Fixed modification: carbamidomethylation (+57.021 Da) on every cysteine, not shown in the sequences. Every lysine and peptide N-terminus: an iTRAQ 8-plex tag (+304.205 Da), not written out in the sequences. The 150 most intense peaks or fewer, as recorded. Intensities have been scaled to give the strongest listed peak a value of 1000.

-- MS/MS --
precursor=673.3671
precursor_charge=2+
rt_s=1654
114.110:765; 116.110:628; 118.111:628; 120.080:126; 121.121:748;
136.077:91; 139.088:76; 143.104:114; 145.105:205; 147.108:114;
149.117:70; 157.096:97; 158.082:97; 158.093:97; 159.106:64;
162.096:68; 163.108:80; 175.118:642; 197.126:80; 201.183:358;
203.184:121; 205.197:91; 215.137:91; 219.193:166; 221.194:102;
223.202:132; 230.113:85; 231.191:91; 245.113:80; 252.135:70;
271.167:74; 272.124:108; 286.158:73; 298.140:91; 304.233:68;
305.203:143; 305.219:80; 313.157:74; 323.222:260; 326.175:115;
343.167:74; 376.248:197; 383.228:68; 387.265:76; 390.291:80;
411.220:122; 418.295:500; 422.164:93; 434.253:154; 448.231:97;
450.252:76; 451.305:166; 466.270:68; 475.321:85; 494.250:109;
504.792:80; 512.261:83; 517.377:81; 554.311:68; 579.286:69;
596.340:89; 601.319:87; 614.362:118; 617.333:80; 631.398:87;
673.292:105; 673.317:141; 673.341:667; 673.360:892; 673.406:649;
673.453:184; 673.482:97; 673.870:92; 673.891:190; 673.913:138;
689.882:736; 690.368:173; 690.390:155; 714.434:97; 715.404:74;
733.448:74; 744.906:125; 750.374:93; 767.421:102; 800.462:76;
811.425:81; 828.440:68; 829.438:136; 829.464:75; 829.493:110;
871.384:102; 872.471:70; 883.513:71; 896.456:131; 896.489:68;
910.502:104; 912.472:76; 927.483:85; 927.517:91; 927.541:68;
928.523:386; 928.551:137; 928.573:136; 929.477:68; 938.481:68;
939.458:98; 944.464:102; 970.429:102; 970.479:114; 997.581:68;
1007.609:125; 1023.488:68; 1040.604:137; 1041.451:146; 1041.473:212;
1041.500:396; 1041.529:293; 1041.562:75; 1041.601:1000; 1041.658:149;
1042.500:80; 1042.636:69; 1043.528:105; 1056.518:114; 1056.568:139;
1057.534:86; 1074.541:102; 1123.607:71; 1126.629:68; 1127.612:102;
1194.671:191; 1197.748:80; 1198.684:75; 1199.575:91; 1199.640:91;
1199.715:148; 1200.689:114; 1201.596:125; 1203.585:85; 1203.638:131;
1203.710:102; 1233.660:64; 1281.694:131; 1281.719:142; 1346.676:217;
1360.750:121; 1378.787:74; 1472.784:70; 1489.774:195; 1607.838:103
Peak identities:
y(1) +R: 175.118
y(3) +FQ: 450.252
y(4) +E: 579.286
y(6) +YE: 871.384
y(7) +V: 970.479
b(1) +A: 376.248
b(2) +V: 475.321
b(4) +YE: 767.421
b(5) +E: 896.456
b(6) +F: 1043.528
y(1)-NH3: 158.093
imm. Y: 136.077
tag reporter: 114.110
tag reporter: 116.110
tag reporter: 118.111
tag reporter: 121.121
Sequence: AVYEEFQR (probable)
Mods: only the fixed ones
Precursor mass error: +16.0 ppm
Share of listed intensity explained: 20%
Bonds covered: 6 of 7
Protein's organism: Felis catus
Measured neutral mass: 1344.720 Da

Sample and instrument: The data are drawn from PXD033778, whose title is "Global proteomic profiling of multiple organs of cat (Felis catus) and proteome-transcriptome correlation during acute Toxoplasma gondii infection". The sample analysed here came from Felis catus. Sample details: time: 7 days post-infection. The peptides result from digestion with trypsin. MS instrument: TripleTOF 5600.